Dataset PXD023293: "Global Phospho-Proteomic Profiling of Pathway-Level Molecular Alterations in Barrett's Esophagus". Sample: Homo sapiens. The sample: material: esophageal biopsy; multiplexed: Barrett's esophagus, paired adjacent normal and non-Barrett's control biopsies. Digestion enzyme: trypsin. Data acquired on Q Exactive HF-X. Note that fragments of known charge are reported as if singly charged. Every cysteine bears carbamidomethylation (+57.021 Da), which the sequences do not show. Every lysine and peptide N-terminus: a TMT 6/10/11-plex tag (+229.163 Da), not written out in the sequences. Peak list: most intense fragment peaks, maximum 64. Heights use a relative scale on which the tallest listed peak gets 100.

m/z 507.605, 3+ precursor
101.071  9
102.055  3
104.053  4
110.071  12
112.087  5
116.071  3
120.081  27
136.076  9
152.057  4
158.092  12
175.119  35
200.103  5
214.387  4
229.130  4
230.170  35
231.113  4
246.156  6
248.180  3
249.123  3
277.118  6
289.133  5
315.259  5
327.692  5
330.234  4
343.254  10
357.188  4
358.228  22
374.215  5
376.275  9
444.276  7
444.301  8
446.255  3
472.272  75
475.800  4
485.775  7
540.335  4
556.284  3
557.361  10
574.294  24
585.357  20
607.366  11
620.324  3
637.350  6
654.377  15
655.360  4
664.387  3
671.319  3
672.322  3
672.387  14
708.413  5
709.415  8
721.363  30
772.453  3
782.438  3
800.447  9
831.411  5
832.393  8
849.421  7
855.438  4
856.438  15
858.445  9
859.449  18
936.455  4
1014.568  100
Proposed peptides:
#1 QNLSQFEAQAR | confident, 99%
Molecular formula: C62[13C]4H106N19[15N]O21
Theoretical neutral mass: 1519.7946 Da
Matched intensity: 59%
Bonds covered: 9 of 10
Precursor neutral mass: 1519.793 Da
Marked peaks:
175.119,y(1)
246.156,y(2)
374.215,y(3)
574.294,y(5)
721.363,y(6)
849.421,y(7)
936.455,y(8)
358.228,b(1)
472.272,b(2)
585.357,b(3)
672.387,b(4)
800.447,b(5)
158.092,y(1)-NH3
229.130,y(2)-NH3
357.188,y(3)-NH3
556.284,y(5)-H2O
831.411,y(7)-H2O
832.393,y(7)-NH3
654.377,b(4)-H2O
655.360,b(4)-NH3
782.438,b(5)-H2O
330.234,a(1)
444.276,a(2)
557.361,a(3)
772.453,a(5)
200.103,internal AQ
249.123,internal FE-CO
277.118,internal FE
101.071,imm(Q)
102.055,imm(E)
112.087,imm(R-NH3)
120.081,imm(F)
230.170,intact tag